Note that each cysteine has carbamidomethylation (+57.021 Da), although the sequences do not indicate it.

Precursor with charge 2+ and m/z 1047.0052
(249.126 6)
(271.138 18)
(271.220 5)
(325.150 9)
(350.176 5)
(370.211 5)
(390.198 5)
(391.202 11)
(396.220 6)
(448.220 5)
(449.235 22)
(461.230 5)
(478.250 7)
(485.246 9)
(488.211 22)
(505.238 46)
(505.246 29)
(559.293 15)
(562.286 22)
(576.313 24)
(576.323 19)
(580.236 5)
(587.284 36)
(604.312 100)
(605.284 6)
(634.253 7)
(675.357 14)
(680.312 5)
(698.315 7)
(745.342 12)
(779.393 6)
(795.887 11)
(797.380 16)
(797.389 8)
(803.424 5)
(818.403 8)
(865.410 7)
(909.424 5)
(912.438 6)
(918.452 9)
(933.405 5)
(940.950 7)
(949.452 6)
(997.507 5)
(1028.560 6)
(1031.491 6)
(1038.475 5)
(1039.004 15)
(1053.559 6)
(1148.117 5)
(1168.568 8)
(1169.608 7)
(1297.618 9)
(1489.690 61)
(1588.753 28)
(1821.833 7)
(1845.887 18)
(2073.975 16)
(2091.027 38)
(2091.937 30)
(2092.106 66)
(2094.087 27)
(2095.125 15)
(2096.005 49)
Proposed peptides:
  NGVAYVPDMDLDQITAENK [99%]
Monoisotopic mass: 2091.9783 Da
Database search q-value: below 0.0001
Stretches of unproven order: N1-V3, A4-Y5, P7-L11, E17-K19
Marked peaks:
| m/z | ion |
|---|---|
| 271.138 | b3 |
| 325.150 | b4-NH3 |
| 390.198 | y3 |
| 461.230 | y4 |
| 488.211 | b5-NH3 |
| 505.238 | b5 |
| 562.286 | y5 |
| 576.313 | a6 |
| 587.284 | b6-NH3 |
| 604.312 | b6 |
| 675.357 | y6 |
| 745.342 | y13^2 |
| 803.424 | y7 |
| 918.452 | y8 |
| 1038.475 | precursor-NH3^2 |
| 1489.690 | y13 |
| 1588.753 | y14 |

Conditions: This one is from Chryseobacterium nematophagum. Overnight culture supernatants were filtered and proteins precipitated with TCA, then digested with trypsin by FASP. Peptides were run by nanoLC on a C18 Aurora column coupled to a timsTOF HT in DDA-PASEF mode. Protein cleavage by trypsin. Source instrument: timsTOF HT.